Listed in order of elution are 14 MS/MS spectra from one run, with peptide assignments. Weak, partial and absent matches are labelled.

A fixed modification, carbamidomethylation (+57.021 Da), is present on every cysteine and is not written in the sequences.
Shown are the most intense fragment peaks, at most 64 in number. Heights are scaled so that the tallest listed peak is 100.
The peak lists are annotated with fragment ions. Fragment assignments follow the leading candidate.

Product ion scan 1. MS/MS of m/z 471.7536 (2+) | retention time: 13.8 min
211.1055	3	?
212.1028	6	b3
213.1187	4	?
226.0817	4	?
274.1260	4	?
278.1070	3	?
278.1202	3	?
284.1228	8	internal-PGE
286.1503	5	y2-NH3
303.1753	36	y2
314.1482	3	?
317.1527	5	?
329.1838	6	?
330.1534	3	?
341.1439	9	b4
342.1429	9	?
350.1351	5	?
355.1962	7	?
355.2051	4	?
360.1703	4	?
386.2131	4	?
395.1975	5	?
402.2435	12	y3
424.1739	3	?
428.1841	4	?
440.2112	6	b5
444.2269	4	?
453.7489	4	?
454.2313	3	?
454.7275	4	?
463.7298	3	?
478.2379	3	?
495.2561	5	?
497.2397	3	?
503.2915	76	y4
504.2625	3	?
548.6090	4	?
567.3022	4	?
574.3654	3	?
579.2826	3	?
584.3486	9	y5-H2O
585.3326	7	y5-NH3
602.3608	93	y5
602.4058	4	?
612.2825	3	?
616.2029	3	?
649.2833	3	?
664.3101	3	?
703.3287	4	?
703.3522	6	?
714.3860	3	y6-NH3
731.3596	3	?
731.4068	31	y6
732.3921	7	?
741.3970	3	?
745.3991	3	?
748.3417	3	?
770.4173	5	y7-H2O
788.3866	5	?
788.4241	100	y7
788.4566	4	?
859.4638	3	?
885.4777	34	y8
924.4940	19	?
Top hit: GPGEVTVQR
Conf.: near certain, 99%
Precursor mass error: -0.4 ppm
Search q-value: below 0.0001

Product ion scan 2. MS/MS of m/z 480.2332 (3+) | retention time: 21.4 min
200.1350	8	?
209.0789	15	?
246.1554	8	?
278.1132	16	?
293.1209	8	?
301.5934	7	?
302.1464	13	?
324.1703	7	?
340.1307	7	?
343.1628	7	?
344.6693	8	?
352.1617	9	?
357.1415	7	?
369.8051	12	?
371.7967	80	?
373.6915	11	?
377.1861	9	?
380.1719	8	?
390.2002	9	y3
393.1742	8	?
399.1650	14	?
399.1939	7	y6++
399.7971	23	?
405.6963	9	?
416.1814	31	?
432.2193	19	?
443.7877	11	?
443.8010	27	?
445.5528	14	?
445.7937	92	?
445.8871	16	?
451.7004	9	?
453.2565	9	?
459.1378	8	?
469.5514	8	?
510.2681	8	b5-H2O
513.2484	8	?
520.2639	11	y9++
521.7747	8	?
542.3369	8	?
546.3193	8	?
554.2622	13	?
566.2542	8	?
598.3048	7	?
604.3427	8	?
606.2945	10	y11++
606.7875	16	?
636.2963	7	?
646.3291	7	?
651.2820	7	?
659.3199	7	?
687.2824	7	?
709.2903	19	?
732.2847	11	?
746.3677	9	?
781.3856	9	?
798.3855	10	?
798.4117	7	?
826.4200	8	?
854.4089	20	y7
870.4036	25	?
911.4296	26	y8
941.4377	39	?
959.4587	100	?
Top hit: NLGDKGGPFYNEK
Conf.: very likely, 90%
Precursor mass error: -7.7 ppm
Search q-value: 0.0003

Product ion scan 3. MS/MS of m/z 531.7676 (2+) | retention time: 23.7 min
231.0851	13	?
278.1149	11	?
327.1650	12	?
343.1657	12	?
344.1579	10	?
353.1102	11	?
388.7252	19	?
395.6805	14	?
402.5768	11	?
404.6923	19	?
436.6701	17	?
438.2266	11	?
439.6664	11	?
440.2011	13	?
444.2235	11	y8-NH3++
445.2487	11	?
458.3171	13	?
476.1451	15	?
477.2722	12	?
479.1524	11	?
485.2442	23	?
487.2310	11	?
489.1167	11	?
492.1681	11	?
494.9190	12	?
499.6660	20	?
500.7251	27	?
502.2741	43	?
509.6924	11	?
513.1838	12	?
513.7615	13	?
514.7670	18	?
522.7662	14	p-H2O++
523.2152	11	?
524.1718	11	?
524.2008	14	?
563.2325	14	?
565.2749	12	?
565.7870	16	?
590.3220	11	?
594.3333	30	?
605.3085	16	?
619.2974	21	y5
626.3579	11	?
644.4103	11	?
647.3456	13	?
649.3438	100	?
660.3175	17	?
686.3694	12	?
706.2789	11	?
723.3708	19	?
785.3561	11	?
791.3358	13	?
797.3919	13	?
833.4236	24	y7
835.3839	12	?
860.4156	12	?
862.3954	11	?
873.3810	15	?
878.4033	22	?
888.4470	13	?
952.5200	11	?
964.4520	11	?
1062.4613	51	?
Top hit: TGATLKLEDD
Conf.: toss-up, 60%

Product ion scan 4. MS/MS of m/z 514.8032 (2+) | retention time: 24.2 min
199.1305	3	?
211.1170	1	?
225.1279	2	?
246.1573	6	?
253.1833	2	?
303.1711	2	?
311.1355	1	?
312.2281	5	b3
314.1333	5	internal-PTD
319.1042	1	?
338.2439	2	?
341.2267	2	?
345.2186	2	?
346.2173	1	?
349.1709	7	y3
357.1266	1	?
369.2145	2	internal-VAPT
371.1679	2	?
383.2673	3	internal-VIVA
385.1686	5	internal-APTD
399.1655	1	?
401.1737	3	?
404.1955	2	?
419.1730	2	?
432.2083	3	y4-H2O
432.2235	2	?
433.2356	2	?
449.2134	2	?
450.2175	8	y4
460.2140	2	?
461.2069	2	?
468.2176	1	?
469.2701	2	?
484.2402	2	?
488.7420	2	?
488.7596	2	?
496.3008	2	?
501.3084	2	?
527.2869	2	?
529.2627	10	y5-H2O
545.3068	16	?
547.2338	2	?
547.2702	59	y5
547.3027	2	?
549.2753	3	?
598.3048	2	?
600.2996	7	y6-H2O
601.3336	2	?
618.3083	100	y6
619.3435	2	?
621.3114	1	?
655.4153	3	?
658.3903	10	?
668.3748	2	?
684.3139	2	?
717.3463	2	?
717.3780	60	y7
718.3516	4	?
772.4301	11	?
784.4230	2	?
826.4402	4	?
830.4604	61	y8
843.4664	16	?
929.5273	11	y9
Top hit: VVIVAPTDSK
Conf.: near certain, 99%
Precursor mass error: +0.5 ppm
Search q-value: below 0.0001
Likely interfering peptide: GQANLLADAR [z=2] - y2 246.1573, b4 371.1679, y5 545.3068, y6 658.3903, b7 668.3748, y7 772.4301, y8 843.4664

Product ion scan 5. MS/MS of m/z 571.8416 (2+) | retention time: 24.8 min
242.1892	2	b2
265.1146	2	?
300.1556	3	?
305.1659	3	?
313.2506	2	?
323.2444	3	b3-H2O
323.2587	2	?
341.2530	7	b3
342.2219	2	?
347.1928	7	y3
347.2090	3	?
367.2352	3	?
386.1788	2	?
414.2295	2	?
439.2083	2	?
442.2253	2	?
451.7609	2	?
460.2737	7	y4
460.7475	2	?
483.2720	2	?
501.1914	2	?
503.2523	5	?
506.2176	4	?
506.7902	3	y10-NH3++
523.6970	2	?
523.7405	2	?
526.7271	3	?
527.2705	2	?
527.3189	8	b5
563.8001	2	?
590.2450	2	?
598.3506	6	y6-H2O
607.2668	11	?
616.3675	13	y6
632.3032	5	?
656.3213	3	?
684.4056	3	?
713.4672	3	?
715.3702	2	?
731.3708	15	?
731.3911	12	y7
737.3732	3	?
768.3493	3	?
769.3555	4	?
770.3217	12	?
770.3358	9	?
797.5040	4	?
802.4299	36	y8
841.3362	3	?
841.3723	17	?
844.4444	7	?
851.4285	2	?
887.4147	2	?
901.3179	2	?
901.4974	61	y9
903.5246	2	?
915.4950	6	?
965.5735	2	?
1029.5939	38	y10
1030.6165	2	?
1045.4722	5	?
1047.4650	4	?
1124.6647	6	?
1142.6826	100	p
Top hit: LKVADGVLAEK
Conf.: near certain, 99%
Precursor mass error: -1.8 ppm
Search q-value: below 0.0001
Likely interfering peptide: IDALVEAQER [z=2] - b3 300.1556, y5 632.3032, y6 731.3708, y8 915.4950

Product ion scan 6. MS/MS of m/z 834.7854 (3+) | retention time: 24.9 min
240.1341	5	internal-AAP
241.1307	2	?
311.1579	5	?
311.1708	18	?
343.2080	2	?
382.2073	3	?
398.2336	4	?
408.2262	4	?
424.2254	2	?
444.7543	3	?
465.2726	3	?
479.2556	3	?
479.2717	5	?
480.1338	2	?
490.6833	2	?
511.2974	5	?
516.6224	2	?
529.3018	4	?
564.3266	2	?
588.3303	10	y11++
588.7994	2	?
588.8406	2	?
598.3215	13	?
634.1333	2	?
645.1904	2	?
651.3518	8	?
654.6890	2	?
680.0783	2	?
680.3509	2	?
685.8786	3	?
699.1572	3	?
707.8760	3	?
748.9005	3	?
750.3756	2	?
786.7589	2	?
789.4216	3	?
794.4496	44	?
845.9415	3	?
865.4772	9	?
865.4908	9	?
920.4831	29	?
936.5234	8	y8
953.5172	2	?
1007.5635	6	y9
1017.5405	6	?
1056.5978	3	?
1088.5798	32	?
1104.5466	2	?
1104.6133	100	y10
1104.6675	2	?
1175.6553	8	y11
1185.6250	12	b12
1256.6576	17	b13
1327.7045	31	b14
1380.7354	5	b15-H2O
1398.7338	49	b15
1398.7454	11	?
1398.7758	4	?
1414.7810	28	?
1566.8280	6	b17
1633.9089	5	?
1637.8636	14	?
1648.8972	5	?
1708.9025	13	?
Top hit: TPGGSRHAPPVQAAAPASFQLISNK
Conf.: toss-up, 55%
Competing matches: TPGGSRHAPPVQAAAAPSFQLISNK - long shot, 5%
These differ by one swap of neighbours.

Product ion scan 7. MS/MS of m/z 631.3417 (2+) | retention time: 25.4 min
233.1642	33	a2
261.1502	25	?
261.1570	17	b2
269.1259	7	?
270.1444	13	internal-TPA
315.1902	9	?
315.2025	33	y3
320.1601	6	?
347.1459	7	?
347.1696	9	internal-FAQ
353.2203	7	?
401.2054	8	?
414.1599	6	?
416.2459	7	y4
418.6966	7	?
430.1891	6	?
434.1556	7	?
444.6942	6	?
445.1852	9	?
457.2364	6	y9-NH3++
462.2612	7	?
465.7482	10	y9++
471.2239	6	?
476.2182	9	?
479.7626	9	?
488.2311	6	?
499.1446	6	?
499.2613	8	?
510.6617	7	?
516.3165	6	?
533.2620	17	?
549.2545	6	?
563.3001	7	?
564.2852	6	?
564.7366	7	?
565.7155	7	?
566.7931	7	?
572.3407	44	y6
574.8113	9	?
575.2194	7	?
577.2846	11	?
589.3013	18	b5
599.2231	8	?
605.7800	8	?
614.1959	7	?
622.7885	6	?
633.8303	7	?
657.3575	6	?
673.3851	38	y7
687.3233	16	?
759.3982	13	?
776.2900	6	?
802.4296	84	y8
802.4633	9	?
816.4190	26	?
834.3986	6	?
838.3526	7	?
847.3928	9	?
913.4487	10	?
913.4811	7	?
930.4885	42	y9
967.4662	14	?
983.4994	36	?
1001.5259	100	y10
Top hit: LFAQETGVTPAK
Conf.: near certain, 99%
Precursor mass error: -2.0 ppm
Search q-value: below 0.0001

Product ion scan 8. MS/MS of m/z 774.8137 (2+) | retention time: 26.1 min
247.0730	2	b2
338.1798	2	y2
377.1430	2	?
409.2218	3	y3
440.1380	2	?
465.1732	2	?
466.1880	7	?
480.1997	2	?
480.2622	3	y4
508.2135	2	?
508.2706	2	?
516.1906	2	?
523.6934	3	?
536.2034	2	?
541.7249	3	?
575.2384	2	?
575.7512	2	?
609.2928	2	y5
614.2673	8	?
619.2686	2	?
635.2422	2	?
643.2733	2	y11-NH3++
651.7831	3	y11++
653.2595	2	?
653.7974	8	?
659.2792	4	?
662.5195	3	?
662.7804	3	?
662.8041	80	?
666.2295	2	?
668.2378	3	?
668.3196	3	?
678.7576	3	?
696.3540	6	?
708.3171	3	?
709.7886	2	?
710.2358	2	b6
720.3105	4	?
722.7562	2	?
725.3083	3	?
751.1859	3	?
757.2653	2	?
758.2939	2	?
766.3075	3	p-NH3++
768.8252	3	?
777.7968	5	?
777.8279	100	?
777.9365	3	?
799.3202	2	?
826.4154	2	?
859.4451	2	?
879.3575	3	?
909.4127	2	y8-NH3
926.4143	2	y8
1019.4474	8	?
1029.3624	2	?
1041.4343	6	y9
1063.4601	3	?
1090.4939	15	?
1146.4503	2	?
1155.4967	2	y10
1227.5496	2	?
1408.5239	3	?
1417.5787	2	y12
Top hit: MDFNDSTEEAAYR
Conf.: very likely, 90%
Precursor mass error: -4.5 ppm
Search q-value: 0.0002

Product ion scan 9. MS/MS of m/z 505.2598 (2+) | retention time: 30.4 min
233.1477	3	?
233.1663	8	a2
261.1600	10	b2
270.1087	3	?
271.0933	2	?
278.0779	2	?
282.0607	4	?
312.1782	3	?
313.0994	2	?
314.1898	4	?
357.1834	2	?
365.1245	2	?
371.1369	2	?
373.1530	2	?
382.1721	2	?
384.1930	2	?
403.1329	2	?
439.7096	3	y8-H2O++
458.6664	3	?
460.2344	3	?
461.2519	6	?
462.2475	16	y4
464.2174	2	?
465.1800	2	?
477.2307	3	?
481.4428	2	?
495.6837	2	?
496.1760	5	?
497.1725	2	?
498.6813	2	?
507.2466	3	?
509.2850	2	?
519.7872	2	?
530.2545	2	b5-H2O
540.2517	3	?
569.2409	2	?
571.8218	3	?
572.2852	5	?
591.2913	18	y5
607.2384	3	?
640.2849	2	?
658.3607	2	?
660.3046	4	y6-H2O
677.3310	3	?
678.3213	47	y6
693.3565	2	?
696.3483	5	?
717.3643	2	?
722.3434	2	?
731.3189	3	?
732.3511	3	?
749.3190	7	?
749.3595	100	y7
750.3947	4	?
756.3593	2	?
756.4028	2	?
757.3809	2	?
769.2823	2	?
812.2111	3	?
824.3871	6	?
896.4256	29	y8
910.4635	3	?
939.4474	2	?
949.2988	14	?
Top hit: LFASEMVGR
Conf.: near certain, 99%
Precursor mass error: -1.2 ppm
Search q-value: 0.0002

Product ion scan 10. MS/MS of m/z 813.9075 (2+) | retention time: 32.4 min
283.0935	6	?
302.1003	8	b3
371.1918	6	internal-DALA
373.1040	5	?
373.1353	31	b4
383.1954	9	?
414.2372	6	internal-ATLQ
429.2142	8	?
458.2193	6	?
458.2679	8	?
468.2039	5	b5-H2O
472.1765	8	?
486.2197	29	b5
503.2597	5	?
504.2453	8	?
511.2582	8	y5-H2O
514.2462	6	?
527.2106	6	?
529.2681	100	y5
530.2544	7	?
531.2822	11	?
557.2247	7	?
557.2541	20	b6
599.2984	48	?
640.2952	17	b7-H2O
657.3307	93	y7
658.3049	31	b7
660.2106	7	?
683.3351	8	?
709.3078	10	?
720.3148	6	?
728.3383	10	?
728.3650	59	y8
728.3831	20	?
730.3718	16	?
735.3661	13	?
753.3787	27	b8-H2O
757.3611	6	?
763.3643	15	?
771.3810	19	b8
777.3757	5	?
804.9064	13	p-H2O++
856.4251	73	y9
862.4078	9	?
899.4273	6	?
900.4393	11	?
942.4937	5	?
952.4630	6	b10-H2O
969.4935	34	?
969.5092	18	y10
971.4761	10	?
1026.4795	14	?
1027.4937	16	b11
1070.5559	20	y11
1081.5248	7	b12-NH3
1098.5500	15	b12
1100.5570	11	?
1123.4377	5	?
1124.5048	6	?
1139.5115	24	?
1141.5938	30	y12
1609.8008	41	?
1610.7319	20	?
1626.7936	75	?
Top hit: GEDALATLQAGAPGEAR
Conf.: near certain, 99%
Precursor mass error: -0.3 ppm
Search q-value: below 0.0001
Likely interfering peptide: LGDTVNYEMVGEAAR [z=2] - y5 503.2597, b7 763.3643, y8 862.4078, y10 1139.5115

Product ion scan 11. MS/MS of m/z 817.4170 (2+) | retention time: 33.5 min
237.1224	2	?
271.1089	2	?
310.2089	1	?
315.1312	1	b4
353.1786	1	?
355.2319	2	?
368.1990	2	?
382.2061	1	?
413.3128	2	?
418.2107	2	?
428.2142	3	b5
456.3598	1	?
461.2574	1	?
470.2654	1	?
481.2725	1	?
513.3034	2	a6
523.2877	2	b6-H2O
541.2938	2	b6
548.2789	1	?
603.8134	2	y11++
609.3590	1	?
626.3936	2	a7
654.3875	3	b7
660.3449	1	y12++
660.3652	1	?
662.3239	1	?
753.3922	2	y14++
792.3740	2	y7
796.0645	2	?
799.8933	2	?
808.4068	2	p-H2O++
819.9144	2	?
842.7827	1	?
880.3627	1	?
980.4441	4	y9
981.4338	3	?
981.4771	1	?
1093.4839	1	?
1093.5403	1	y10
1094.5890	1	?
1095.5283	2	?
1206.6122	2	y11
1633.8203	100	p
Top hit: GAGEILLTSMDRDGAK
Conf.: very likely, 90%
Precursor mass error: +3.3 ppm
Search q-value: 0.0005

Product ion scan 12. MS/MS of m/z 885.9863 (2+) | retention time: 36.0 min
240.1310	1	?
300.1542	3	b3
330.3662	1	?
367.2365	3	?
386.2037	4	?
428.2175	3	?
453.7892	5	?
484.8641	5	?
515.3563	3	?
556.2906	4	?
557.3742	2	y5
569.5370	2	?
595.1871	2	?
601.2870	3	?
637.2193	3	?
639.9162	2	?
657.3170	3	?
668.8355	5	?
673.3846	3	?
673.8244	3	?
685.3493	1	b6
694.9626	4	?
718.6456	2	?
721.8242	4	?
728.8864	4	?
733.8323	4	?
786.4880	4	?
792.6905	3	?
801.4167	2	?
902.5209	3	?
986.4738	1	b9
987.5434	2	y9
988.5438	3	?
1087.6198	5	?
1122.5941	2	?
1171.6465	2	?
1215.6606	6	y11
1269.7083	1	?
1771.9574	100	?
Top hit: VAEQKEVSDLDAVLVR
Conf.: very likely, 90%
Precursor mass error: +3.2 ppm
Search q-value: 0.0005

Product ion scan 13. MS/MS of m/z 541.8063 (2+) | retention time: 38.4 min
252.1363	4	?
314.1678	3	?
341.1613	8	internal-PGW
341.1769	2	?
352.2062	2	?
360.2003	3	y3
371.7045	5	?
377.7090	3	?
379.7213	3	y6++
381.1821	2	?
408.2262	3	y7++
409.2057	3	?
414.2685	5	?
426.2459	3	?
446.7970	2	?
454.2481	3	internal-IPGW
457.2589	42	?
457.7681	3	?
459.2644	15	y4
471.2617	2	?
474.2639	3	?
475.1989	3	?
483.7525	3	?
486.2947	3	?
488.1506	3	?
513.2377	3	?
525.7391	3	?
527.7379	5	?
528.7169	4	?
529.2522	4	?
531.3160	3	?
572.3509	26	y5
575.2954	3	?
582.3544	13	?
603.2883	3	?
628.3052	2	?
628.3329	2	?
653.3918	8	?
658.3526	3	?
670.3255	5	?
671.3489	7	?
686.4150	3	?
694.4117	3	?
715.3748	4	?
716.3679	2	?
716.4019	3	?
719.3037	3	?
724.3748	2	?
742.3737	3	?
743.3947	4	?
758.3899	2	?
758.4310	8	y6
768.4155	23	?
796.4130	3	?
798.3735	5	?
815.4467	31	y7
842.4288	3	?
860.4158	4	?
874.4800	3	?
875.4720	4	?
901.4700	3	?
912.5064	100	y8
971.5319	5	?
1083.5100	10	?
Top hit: GIPGWIVQGR
Conf.: near certain, 99%
Precursor mass error: -4.8 ppm
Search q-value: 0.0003

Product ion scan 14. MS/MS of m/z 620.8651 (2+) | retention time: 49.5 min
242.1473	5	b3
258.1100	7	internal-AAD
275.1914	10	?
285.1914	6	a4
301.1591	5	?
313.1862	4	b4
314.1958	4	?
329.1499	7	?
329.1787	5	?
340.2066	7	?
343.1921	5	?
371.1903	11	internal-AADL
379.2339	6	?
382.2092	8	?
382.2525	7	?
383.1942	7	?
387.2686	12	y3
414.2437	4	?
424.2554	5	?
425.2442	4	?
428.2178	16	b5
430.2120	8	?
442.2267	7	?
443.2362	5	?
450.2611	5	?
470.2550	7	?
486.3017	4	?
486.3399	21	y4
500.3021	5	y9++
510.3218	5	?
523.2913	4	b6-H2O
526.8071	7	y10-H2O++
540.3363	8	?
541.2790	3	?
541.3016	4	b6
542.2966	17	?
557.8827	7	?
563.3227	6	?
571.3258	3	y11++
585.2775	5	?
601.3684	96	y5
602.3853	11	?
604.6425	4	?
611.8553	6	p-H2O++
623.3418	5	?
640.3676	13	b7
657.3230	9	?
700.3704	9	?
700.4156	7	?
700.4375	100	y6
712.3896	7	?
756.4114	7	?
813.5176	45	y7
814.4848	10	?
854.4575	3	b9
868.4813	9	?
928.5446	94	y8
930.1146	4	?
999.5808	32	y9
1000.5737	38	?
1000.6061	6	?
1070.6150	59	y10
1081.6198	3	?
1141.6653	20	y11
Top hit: VAAADLVDVLVR
Conf.: near certain, 99%
Precursor mass error: -2.4 ppm
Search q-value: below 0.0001

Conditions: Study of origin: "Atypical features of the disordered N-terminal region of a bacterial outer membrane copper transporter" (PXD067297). Sample from Caulobacter vibrioides NA1000. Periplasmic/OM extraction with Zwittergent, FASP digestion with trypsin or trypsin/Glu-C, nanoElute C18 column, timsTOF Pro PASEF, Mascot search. Conditions of this sample: strain: NA1000; medium: PYE. The digest was prepared with trypsin. Source instrument: timsTOF Pro.